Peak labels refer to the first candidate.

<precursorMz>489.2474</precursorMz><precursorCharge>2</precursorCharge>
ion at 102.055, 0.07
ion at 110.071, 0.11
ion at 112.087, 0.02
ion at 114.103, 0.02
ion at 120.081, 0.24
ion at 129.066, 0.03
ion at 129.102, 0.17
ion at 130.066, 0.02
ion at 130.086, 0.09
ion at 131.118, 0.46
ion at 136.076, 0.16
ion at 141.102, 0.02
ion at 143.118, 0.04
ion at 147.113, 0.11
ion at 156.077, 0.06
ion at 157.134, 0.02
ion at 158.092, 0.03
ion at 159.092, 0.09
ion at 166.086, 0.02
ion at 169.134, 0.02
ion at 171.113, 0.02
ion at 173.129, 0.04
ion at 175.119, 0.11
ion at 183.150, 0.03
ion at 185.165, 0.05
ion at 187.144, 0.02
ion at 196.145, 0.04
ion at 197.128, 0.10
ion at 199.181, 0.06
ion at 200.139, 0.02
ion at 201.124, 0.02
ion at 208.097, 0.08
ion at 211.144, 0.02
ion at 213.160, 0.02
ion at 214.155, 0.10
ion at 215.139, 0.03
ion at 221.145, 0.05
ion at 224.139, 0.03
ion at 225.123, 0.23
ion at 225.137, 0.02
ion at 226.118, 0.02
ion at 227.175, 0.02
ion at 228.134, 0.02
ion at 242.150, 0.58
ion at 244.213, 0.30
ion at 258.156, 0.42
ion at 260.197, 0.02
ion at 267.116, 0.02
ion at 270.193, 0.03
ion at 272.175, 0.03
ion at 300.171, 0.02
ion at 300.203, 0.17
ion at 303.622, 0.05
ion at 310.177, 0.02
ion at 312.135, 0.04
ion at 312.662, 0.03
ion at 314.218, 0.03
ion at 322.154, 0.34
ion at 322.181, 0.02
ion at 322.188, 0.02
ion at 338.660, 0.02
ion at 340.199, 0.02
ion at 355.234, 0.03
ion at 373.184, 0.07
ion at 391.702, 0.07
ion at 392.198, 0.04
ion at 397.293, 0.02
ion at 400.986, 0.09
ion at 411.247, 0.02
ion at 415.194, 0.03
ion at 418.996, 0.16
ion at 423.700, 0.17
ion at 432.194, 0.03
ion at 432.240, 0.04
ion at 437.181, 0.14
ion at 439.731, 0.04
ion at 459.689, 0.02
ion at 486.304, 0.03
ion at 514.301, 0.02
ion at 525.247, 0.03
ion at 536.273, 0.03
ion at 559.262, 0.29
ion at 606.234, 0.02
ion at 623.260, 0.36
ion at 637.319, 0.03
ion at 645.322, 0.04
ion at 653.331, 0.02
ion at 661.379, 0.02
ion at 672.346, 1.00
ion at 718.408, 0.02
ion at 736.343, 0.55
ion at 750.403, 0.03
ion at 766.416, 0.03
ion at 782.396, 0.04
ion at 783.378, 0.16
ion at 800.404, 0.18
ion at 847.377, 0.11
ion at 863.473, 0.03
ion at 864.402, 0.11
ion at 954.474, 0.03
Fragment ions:
672.35 y5-CH4SO+
242.15 b2+
736.34 y5+
258.16 y2-CH4SO+
623.26 y4+
322.15 y2+
559.26 y4-CH4SO+
225.12 b2-NH3+
800.40 y6-CH4SO+
423.70 y6-H2O++
437.18 y3+
175.12 y1+
864.40 y6+
847.38 y6-NH3+
214.16 a2+
159.09 imm W
373.18 y3-CH4SO+
303.62 y4-NH3++
312.14 y4++
355.23 b3+
224.14 b2-H2O+
158.09 y1-NH3+
112.09 imm R-NH3
606.23 y4-NH3+
Best match: IQLWDM[Oxidation]R
How sure: 99%
Also possible: n/a
PTMs: oxidation on M6
Monoisotopic mass: 976.4800 Da
Precursor error: +0.2 ppm
Matched intensity: 55%
Backbone bonds with an ion: 6 of 6
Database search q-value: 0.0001
Protein: Coatomer alpha subunit, putative (EHI_088090, A0A8U0WPY0)
Protein positions: 37-43
Order taken from the database: none

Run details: The biological source of the sample is Entamoeba histolytica HM-1:IMSS. DSP crosslinking, anti-HA agarose immunoprecipitation, HA-peptide elution; SP3 cleanup, reduction/alkylation, on-bead trypsin digestion; nanoLC C18 reverse-phase, Orbitrap Fusion Lumos DDA with HCD; Mascot/Scaffold search. Experimental condition: strain: HM-1:IMSS; material: trophozoites; genotype: empty vector (pEhEx-HA mock); treatment: DSP crosslinking; medium: BIS medium; extract: anti-HA co-immunoprecipitation eluate. Protease for the digest: trypsin. For these measurements the instrument was Orbitrap Fusion Lumos.